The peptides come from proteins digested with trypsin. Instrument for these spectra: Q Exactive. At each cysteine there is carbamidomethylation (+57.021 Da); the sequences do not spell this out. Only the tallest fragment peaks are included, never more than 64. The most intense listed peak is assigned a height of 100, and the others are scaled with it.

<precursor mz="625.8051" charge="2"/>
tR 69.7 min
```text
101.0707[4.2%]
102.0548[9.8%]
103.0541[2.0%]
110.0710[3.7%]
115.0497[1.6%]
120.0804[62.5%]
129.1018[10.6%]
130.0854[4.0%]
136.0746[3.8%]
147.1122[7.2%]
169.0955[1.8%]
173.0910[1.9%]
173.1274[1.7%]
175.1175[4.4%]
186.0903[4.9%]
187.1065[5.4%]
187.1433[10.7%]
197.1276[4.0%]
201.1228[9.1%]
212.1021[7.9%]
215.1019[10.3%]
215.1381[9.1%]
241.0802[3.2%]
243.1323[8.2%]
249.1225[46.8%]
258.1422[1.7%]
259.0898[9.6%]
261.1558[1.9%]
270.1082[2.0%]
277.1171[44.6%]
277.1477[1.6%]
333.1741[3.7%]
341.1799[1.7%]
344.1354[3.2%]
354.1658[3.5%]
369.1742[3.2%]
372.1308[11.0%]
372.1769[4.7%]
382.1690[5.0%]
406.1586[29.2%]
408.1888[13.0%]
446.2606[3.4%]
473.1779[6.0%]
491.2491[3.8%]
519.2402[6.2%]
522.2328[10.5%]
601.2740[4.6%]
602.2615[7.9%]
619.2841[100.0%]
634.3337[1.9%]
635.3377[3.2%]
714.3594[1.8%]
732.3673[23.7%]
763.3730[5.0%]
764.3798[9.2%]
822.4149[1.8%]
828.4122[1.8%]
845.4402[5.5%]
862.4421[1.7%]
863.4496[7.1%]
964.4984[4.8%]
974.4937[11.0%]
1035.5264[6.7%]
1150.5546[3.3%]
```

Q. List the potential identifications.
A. {"FEEIIPNCTK": "very high"}

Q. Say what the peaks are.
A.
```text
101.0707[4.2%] ?
102.0548[9.8%] E immonium
103.0541[2.0%] ?
110.0710[3.7%] ?
115.0497[1.6%] ?
120.0804[62.5%] F immonium
129.1018[10.6%] y1-H2O
130.0854[4.0%] y1-NH3
136.0746[3.8%] ?
147.1122[7.2%] y1
169.0955[1.8%] ?
173.0910[1.9%] ?
173.1274[1.7%] ?
175.1175[4.4%] ?
186.0903[4.9%] ?
187.1065[5.4%] ?
187.1433[10.7%] ?
197.1276[4.0%] ?
201.1228[9.1%] ?
212.1021[7.9%] internal PN
215.1019[10.3%] ?
215.1381[9.1%] internal EI-CO
241.0802[3.2%] internal EE-H2O
243.1323[8.2%] internal EI
249.1225[46.8%] a2
258.1422[1.7%] ?
259.0898[9.6%] internal EE
261.1558[1.9%] ?
270.1082[2.0%] ?
277.1171[44.6%] b2
277.1477[1.6%] ?
333.1741[3.7%] ?
341.1799[1.7%] ?
344.1354[3.2%] ?
354.1658[3.5%] internal EEI-H2O
369.1742[3.2%] ?
372.1308[11.0%] internal PNC
372.1769[4.7%] internal EEI
382.1690[5.0%] ?
406.1586[29.2%] b3
408.1888[13.0%] y3
446.2606[3.4%] ?
473.1779[6.0%] internal PNCT
491.2491[3.8%] a4
519.2402[6.2%] b4
522.2328[10.5%] y4
601.2740[4.6%] y5-H2O
602.2615[7.9%] y5-NH3
619.2841[100.0%] y5
634.3337[1.9%] ?
635.3377[3.2%] ?
714.3594[1.8%] y6-H2O
732.3673[23.7%] y6
763.3730[5.0%] ?
764.3798[9.2%] ?
822.4149[1.8%] ?
828.4122[1.8%] ?
845.4402[5.5%] ?
862.4421[1.7%] ?
863.4496[7.1%] ?
964.4984[4.8%] ?
974.4937[11.0%] y8
1035.5264[6.7%] ?
1150.5546[3.3%] ?
```
Probably mixed in: VDATVETSLGEK (2+), giving 215.1019 = b2, 333.1741 = y3, 446.2606 = y4, 634.3337 = y6, 862.4421 = y8